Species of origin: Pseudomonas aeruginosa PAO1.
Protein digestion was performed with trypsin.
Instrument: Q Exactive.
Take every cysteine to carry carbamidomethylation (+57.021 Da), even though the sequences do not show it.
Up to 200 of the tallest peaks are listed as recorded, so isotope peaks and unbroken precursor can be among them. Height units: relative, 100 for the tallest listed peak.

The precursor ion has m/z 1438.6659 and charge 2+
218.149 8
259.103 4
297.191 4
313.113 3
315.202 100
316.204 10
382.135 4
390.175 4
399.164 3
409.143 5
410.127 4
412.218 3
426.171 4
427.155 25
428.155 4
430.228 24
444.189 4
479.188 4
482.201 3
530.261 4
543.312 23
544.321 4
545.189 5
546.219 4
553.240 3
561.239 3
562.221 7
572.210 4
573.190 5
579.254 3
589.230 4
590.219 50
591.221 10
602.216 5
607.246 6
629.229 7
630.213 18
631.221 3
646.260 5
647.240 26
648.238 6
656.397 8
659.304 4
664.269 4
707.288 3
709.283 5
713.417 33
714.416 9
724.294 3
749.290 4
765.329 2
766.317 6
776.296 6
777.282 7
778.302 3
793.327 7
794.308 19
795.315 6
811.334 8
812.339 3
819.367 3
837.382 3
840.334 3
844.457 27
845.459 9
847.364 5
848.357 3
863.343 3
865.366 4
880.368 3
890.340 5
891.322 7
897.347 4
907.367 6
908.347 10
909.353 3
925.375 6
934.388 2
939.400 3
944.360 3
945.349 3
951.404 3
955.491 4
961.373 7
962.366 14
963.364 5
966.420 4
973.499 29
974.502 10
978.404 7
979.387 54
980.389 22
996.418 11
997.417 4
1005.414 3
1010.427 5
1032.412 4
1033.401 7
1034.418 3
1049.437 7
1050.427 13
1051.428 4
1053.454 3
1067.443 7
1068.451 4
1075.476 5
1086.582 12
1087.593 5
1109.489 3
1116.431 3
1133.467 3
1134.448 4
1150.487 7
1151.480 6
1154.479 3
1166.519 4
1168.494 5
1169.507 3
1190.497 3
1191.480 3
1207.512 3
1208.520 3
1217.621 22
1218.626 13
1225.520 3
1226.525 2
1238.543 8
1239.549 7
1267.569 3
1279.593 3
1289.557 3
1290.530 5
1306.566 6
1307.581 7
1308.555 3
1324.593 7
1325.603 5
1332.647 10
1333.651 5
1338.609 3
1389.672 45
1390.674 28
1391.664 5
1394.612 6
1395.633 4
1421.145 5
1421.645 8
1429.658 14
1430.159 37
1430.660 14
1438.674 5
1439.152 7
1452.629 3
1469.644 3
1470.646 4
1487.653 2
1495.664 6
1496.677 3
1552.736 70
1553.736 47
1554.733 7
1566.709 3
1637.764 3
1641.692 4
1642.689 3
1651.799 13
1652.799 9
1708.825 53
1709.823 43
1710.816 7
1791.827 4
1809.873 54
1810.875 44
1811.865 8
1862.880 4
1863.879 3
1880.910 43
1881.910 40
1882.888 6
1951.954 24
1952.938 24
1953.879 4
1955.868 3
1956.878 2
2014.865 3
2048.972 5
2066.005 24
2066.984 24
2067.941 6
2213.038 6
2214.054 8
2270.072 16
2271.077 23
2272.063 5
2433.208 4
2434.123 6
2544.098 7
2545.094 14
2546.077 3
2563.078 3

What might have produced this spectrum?
1) QGSGNYGFNAATGVYGDMIEMGILDPAK	0.99

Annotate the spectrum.
y3 = 315.202, y14 = 1552.736, b10-NH3 = 979.387, y17 = 1809.873, y16 = 1708.825, b6-NH3 = 590.219, y14 iso1 = 1553.736, y13 = 1389.672, y17 iso1 = 1810.875, y18 = 1880.910, y16 iso1 = 1709.823, y18 iso1 = 1881.910, p-NH3++ = 1430.159, y7 = 713.417, y9 = 973.499, y13 iso1 = 1390.674, y8 = 844.457, b7-NH3 = 647.240, b5-NH3 = 427.155, y19 = 1951.954, y20 = 2066.005, y4 = 430.228, y22 iso1 = 2271.077, y5 = 543.312, y11 = 1217.621, b10-NH3 iso1 = 980.389, b8-NH3 = 794.308, y22 = 2270.072, b25-NH3 = 2545.094, p-H2O++ = 1429.658, p-NH3++ iso1 = 1430.660, b11-NH3 = 1050.427, y11 iso1 = 1218.626, y15 = 1651.799, y10 = 1086.582, b10 = 996.418, b6-NH3 iso1 = 591.221, b9-NH3 = 908.347, y3 iso1 = 316.204, y12 = 1332.647, y9 iso1 = 974.502, y15 iso1 = 1652.799, y7 iso1 = 714.416, y8 iso1 = 845.459, y6 = 656.397, b8 = 811.334, y2 = 218.149, y21 iso1 = 2214.054, y17 iso2 = 1811.865, b11 = 1067.443, b12-H2O = 1150.487, b14 = 1324.593, b10-H2O = 978.404, b25-H2O = 2544.098, y16 iso2 = 1710.816, b8-H2O = 793.327, b11-H2O = 1049.437, y14 iso2 = 1554.733, b12-H2O iso1 = 1151.480, b7-NH3 iso1 = 648.238, b9-H2O = 907.367, b8-NH3 iso1 = 795.315, b9 = 925.375, b6 = 607.246, y21 = 2213.038, b14-H2O = 1306.566, y20-NH3 = 2048.972, y22 iso2 = 2272.063, y10 iso1 = 1087.593, b12 = 1168.494, b7-H2O = 646.260, b14 iso1 = 1325.603, y12 iso1 = 1333.651, y9-H2O = 955.491, b6-H2O = 589.230, b5-H2O = 426.171, y3-H2O = 297.191, b11-NH3 iso1 = 1051.428, internal GFNA = 390.175, b15-H2O iso1 = 1470.646, b7 = 664.269, b5-NH3 iso1 = 428.155, internal SGN = 259.103, b17-H2O = 1641.692, b11 iso1 = 1068.451, b10 iso1 = 997.417, y18-H2O = 1862.880, a6 = 579.254, b8 iso1 = 812.339, b25-NH3 iso1 = 2546.077, b4-NH3 = 313.113, b17-H2O iso1 = 1642.689, b9-NH3 iso1 = 909.353, b13-H2O = 1207.512, b13-H2O iso1 = 1208.520, b13 = 1225.520, internal NYGF = 482.201, b12 iso1 = 1169.507, b15-H2O = 1469.644, y4-H2O = 412.218, y18-H2O iso1 = 1863.879, b20-H2O = 2014.865, b13 iso1 = 1226.525, b15 = 1487.653